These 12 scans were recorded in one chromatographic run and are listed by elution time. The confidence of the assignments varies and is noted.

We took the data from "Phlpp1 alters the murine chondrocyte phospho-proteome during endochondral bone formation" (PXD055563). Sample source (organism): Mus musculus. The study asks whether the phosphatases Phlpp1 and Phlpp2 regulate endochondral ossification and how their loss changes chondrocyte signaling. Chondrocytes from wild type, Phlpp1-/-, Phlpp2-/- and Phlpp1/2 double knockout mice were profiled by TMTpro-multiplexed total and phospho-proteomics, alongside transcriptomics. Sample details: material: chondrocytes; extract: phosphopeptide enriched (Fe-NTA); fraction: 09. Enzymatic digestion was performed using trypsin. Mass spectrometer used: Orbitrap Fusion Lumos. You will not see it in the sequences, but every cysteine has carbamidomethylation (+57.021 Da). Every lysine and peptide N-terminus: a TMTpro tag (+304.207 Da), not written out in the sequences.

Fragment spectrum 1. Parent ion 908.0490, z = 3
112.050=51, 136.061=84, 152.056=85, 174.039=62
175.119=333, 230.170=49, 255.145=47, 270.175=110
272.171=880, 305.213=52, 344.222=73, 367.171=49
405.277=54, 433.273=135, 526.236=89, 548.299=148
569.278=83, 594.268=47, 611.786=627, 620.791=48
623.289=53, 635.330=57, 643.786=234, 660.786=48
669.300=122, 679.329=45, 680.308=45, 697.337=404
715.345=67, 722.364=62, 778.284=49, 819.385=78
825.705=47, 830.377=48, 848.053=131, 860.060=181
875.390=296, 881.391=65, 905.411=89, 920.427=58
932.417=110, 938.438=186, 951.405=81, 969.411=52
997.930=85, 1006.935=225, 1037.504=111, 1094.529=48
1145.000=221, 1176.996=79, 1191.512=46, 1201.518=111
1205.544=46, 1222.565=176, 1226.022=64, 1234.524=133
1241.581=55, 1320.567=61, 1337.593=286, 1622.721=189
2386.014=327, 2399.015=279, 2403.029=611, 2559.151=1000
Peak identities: 175.119 y1, 255.145 y2-NH3, 272.171 y2, 305.213 intact tag, 405.277 a1, 433.273 b1, 548.299 b2, 569.278 y7-H3PO4, 635.330 b3, 643.786 y13-H3PO4²⁺, 697.337 y8-H3PO4, 722.364 b4, 778.284 y8-NH3, 875.390 p-H3PO4³⁺, 920.427 b6-H2O, 938.438 b6, 1037.504 b7, 1094.529 b8, 1176.996 b21-H3PO4²⁺
Ranking: {"QDSSSEVGEN[+0.9840]GRNM[+15.9949]DQGGGGS[+79.9663]PR": "good"}
Mass error: -0.2 ppm
Matched intensity: 34%
Residues the ladder does not order: S5-E6, E9-S21

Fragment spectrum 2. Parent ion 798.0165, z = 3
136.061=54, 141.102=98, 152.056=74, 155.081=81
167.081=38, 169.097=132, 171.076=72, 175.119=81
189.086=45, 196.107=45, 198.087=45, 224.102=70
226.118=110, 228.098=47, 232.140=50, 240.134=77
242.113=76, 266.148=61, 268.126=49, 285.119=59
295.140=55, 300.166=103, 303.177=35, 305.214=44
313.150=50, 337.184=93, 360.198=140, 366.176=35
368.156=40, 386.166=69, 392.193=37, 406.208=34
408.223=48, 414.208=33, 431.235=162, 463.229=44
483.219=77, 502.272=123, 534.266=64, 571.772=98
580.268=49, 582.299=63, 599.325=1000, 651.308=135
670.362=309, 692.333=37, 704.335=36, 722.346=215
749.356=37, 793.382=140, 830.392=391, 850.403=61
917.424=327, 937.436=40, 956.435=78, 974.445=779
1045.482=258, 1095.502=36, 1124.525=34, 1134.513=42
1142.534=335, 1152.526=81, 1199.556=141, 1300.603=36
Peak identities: none made
Ranking: not identified

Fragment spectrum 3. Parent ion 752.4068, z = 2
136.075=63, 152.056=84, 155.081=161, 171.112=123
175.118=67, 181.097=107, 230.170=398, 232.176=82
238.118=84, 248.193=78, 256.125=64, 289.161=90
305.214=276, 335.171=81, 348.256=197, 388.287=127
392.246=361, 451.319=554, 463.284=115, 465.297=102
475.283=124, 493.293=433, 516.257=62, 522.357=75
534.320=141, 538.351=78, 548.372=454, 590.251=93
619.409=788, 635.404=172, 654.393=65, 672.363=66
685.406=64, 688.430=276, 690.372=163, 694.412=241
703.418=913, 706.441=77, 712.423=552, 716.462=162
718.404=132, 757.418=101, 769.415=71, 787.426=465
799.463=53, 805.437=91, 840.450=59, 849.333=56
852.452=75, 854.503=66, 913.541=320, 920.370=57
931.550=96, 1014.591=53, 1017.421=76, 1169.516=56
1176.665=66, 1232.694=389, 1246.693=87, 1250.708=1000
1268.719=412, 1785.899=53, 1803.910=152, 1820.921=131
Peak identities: 305.214 intact tag, 392.246 b1, 451.319 y1, 463.284 b2, 534.320 b3, 548.372 y2, 619.409 y3, 690.372 b5-H3PO4, 703.418 p-H3PO4²⁺, 716.462 y4, 787.426 b6-H3PO4, 1014.591 y8-H3PO4
Ranking: {"SAASS[+79.9663]PAPK": "fair", "SAAS[+79.9663]SPAPK": "speculative"}
Same sequence; the site is what is uncertain.

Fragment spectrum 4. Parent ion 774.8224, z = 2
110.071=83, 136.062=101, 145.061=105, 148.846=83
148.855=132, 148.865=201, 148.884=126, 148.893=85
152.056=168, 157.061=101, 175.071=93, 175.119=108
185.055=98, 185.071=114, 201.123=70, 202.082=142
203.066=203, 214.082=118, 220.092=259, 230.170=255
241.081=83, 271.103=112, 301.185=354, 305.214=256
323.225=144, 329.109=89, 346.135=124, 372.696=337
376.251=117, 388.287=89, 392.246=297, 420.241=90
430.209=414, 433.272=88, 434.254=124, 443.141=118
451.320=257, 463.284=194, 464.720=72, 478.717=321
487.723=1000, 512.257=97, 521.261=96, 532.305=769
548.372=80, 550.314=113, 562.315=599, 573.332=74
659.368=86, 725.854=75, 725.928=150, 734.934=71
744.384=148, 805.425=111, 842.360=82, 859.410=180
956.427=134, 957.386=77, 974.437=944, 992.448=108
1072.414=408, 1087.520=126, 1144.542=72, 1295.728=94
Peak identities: 202.082 y2-H2O, 203.066 y2-NH3, 220.092 y2, 305.214 intact tag, 346.135 y4-H2O, 392.246 b1, 443.141 PDDD internal, 463.284 b2, 532.305 b3-H3PO4, 744.384 b5-H3PO4, 842.360 b5, 859.410 b6-H3PO4, 957.386 b6, 974.437 b7-H3PO4, 1072.414 b7, 1087.520 b8-H3PO4, 1144.542 b9-H3PO4
Ranking: {"SAS[+79.9663]PDDDLGSSN": "firm"}
Mass error: -0.7 ppm
Matched intensity: 37%
Residues the ladder does not order: S3-D5, L8-S10, S11-N12

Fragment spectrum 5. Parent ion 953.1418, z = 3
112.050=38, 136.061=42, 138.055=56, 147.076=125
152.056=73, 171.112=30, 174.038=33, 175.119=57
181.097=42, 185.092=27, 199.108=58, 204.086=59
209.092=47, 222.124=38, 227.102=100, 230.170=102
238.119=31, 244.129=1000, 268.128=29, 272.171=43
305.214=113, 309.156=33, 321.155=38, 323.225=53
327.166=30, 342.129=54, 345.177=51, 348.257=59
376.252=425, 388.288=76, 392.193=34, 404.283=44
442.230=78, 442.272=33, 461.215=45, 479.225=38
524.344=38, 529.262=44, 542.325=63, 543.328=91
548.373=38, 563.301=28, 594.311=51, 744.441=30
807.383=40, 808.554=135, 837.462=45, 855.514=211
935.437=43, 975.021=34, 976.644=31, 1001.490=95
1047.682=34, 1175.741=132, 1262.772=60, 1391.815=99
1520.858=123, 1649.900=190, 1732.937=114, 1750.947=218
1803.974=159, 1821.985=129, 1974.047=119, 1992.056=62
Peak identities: 147.076 y1, 171.112 PT-CO internal, 181.097 PT-H2O internal, 185.092 SP internal, 199.108 PT internal, 227.102 y2-NH3, 244.129 y2, 305.214 intact tag, 327.166 y3-H2O, 345.177 y3, 348.257 a1, 376.252 b1, 442.230 y4, 524.344 b5²⁺, 529.262 y5, 808.554 b2, 976.644 b4, 1047.682 b5, 1175.741 b6, 1262.772 b7, 1391.815 b8, 1520.858 b9, 1649.900 b10, 1732.937 b11-H2O, 1750.947 b11, 1803.974 b12-H2O, 1821.985 b12, 1992.056 b14-H3PO4
Ranking: {"AKPAAQSEEETATS[+79.9663]PAASPTPQ": "good", "AKPAAQSEEETAT[+79.9663]SPAASPTPQ": "speculative"}
Same sequence; the site is what is uncertain.
Mass error: -0.1 ppm
Matched intensity: 65%
Residues the ladder does not order: P3-A4, T13-A17

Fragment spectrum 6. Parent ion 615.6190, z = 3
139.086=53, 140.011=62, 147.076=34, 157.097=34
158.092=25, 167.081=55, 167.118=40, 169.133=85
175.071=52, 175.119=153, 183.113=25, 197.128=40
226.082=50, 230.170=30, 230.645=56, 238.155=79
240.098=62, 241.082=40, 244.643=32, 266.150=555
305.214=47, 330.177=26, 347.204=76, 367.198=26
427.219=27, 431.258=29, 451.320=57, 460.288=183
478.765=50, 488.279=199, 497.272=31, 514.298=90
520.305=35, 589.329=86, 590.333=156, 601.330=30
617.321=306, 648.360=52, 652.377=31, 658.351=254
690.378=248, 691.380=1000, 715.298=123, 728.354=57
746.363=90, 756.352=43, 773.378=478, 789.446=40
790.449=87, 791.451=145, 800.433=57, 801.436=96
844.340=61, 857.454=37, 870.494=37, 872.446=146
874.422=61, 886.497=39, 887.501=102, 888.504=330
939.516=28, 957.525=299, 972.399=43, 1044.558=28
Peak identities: 158.092 y1-NH3, 175.119 y1, 305.214 intact tag, 427.219 SPLE internal, 431.258 b2-H3PO4, 488.279 b3-H3PO4, 497.272 y4-NH3, 514.298 y4, 601.330 y5, 617.321 b4-H3PO4, 658.351 y6, 715.298 b4, 746.363 b5-H3PO4, 756.352 y7-NH3, 773.378 y7, 844.340 b5, 872.446 y8, 874.422 b6-H3PO4, 972.399 b6
Ranking: {"GS[+79.9663]GEEQVN[+0.9840]GSPLER as its M+1 isotope": "good"}
Matched intensity: 32%
Residues the ladder does not order: G1-E4, P11-E13

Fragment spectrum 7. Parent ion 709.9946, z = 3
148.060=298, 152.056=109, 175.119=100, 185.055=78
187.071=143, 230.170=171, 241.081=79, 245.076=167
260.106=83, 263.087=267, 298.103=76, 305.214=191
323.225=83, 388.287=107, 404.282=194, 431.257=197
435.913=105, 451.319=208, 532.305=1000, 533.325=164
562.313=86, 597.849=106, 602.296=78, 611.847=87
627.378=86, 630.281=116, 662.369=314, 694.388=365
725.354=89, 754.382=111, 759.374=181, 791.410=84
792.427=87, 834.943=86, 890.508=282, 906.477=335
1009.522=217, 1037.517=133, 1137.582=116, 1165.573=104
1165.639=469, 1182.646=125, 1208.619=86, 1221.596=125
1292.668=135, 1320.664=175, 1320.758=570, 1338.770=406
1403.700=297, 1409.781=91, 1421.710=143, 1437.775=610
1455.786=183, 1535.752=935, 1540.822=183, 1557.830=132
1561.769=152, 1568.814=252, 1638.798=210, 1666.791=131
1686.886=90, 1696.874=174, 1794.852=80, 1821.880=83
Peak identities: 148.060 y1, 187.071 AD internal, 245.076 y2-H2O, 260.106 MQ internal, 263.087 y2, 305.214 intact tag, 431.257 b2-H2O, 532.305 b3-H3PO4, 562.313 b9-H3PO4²⁺, 611.847 b10-H3PO4²⁺, 630.281 b3, 662.369 b11-H3PO4²⁺, 759.374 b12-H2O²⁺, 1221.596 b9, 1292.668 a10, 1320.664 b10, 1403.700 b11-H2O, 1421.710 b11, 1437.775 b12-H3PO4, 1535.752 b12, 1568.814 b13-H3PO4, 1638.798 a13, 1666.791 b13, 1696.874 b14-H3PO4, 1794.852 b14
Ranking: {"SGT[+79.9663]PPRPGSVTNMQADE": "good", "S[+79.9663]GTPPRPGSVTNMQADE": "speculative"}
Same sequence; the site is what is uncertain.
Mass error: -0.4 ppm
Matched intensity: 50%
Residues the ladder does not order: S1-T3, P4-S9

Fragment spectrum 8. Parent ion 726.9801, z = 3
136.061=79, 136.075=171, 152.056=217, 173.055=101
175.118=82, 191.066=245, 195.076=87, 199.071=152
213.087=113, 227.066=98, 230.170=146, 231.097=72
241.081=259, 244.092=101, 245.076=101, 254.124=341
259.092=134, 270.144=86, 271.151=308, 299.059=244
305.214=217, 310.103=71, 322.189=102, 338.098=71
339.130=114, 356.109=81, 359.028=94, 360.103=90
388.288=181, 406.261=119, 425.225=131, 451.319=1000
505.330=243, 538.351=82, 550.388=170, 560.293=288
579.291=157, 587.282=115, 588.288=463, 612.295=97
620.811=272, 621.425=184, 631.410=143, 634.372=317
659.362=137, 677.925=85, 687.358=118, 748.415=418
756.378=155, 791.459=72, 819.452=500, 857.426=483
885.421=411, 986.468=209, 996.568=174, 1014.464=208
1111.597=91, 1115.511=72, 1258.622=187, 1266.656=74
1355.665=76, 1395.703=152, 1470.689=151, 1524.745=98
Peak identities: 173.055 y2-H2O, 191.066 y2, 244.092 y3-H2O, 305.214 intact tag, 406.261 b1, 505.330 b2, 634.372 b3, 748.415 b4, 791.459 a5, 819.452 b5
Ranking: {"TVENATS[+79.9663]GETLEEN[+0.9840]GAGD": "fair"}

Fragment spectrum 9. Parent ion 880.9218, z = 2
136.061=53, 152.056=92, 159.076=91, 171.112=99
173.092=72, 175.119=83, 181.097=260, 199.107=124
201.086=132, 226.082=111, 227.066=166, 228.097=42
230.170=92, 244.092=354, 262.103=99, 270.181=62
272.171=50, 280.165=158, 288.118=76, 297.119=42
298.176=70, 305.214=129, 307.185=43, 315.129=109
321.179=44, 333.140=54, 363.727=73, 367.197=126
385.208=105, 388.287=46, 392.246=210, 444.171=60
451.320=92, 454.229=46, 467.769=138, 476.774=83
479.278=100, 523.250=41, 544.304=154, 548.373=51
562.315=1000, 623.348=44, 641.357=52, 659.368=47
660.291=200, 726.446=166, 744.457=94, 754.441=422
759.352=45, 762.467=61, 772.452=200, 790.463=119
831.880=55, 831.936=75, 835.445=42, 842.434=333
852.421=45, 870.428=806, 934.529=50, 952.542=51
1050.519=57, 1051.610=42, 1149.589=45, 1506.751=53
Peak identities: 159.076 SA internal, 171.112 PT-CO internal, 173.092 AE-CO internal, 181.097 PT-H2O internal, 199.107 PT internal, 201.086 AE internal, 244.092 y2-H2O, 262.103 y2, 280.165 PTV-H2O internal, 288.118 SAE internal, 298.176 PTV internal, 305.214 intact tag, 315.129 y3-H2O, 333.140 y3, 385.208 PTVS internal, 392.246 b1, 479.278 b2, 562.315 b3-H3PO4, 659.368 b4-H3PO4, 660.291 b3, 772.452 b5-H3PO4, 831.936 p-H3PO4²⁺, 842.434 a5, 852.421 b5-H2O, 870.428 b5, 1050.519 b7-H2O, 1149.589 b8-H2O
Ranking: {"SST[+79.9663]PLPTVSSSAEN": "good"}
Mass error: +5.0 ppm
Matched intensity: 62%
Residues the ladder does not order: P4-L5, P6-S11, E13-N14

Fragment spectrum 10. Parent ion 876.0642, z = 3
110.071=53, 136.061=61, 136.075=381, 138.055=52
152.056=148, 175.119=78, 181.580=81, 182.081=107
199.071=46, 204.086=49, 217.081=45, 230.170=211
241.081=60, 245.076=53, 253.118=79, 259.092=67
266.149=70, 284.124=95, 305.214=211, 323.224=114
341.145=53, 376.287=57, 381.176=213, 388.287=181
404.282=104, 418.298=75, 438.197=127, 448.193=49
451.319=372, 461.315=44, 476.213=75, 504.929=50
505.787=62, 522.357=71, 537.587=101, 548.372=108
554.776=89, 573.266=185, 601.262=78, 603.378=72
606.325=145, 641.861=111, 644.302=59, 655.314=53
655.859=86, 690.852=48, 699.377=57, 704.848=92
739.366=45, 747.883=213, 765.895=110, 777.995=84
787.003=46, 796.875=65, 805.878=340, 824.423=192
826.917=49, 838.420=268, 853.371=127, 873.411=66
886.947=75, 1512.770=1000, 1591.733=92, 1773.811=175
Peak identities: 110.071 immonium H, 136.075 immonium Y, 182.081 y1, 253.118 y2, 266.149 PPA internal, 284.124 PAD internal, 305.214 intact tag, 341.145 PADG internal, 381.176 PPAD internal, 438.197 PPADG internal, 461.315 b1, 505.787 b6-H3PO4²⁺, 554.776 b6²⁺, 601.262 PPADGY internal, 606.325 b8-H3PO4²⁺, 655.314 b8²⁺, 655.859 b9-H3PO4²⁺, 699.377 b10-H3PO4²⁺, 704.848 b9²⁺, 796.875 b11-H2O²⁺, 805.878 b11²⁺, 838.420 b12-H3PO4²⁺, 853.371 y8, 886.947 b13-H3PO4²⁺, 1512.770 b11-H3PO4, 1773.811 b12
Ranking: {"RLST[+79.9663]EHSNVSDYPPADGYAY": "tentative", "RLS[+79.9663]TEHSNVSDYPPADGYAY": "tentative"}
Same sequence; the site is what is uncertain.

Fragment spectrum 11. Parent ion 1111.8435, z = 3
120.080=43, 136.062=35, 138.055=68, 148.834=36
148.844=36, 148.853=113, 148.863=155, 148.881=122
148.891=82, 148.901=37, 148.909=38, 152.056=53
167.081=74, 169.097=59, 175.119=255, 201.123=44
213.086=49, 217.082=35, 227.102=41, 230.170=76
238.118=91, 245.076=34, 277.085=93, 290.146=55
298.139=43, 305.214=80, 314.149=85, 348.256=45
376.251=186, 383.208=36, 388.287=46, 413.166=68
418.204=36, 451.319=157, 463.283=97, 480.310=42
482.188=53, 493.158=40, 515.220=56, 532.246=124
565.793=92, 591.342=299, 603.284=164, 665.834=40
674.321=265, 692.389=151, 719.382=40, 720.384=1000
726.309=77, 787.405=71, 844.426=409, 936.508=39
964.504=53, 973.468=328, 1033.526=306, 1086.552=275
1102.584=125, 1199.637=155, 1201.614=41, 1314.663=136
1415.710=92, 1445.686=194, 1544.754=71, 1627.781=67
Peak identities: 120.080 immonium F, 169.097 PA internal, 175.119 y1, 217.082 TD internal, 227.102 EP internal, 245.076 ED internal, 277.085 M[+15.9949]E internal, 290.146 y2, 298.139 PAE internal, 305.214 intact tag, 348.256 a1, 376.251 b1, 413.166 PAED internal, 418.204 y3, 463.283 b2, 493.158 M[+15.9949]ETD internal, 515.220 y4-NH3, 532.246 y4, 591.342 b3, 603.284 y5, 674.321 y6, 692.389 a4, 720.384 b4, 787.405 y7, 844.426 y8, 936.508 a6, 964.504 b6, 973.468 y9, 1033.526 b7-H3PO4, 1086.552 y10, 1199.637 y11, 1201.614 b9-H3PO4, 1314.663 y12, 1415.710 y13, 1445.686 b11-H3PO4, 1544.754 y14, 1627.781 y15-CH4SO
Ranking: {"ASQEPFS[+79.9663]PAEDVM[+15.9949]ETDLLEGLAANQDR": "firm"}
Mass error: +0.2 ppm
Matched intensity: 74%
Residues the ladder does not order: P5-F6, S7-M13

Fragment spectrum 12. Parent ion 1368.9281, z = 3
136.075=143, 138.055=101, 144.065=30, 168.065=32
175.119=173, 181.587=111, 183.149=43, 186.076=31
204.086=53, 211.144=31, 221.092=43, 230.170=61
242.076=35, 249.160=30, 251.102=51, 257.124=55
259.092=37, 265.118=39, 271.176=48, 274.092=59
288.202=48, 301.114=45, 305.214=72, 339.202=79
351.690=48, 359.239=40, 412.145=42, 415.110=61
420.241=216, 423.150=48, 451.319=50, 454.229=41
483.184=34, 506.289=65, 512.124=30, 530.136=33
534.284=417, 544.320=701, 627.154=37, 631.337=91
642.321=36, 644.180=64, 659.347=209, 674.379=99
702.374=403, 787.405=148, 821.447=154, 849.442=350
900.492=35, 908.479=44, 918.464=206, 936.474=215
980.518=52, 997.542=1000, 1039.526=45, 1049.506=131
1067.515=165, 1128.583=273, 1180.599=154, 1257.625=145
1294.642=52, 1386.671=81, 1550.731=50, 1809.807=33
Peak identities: 136.075 immonium Y, 175.119 y1, 183.149 PL-CO internal, 211.144 PL internal, 221.092 YG internal, 257.124 GQA internal, 259.092 EE internal, 271.176 y2-NH3, 288.202 y2, 301.114 QN[+0.9840]G internal, 305.214 intact tag, 339.202 PLQ internal, 359.239 y3, 420.241 b1, 423.150 YGSD internal, 454.229 PLQN[+0.9840] internal, 506.289 a2, 534.284 b2, 544.320 y5, 631.337 b3, 642.321 y6-NH3, 659.347 y6, 674.379 a4, 702.374 b4, 787.405 y7, 821.447 a5, 849.442 b5, 900.492 y8, 908.479 a6, 918.464 b6-H2O, 936.474 b6, 980.518 y9-NH3, 997.542 y9, 1039.526 a7, 1049.506 b7-H2O, 1067.515 b7, 1128.583 y10, 1180.599 b8, 1257.625 y11, 1294.642 b9, 1386.671 y12
Ranking: {"DNPAFSMLNDS[+79.9663]DDDVIYGSDYEEMPLQN[+0.9840]GQAIR": "good"}
Mass error: +0.3 ppm
Matched intensity: 85%
Residues the ladder does not order: D10-Y21, G29-Q30